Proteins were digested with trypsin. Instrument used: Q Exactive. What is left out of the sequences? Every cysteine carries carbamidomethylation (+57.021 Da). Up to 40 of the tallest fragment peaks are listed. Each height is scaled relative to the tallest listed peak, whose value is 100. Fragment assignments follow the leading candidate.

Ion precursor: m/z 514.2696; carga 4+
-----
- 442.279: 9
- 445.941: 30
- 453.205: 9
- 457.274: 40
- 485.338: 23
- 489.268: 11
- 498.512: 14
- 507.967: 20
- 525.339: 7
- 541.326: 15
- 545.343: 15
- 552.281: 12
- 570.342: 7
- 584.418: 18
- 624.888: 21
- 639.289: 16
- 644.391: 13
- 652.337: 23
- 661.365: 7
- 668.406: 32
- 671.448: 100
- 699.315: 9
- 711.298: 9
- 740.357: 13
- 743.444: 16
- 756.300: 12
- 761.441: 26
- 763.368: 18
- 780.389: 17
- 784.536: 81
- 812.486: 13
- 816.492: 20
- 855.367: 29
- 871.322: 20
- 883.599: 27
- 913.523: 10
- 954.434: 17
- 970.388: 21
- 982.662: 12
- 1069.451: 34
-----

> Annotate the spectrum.
445.94: y12+++
485.34: y4
507.97: y13+++
584.42: y5
624.89: y11++
668.41: y12++
671.45: y6
761.44: y13++
784.54: y7
883.60: y8
982.66: y9

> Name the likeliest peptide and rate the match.
#1 NSDDTWSHEVVISVKPLK - 99%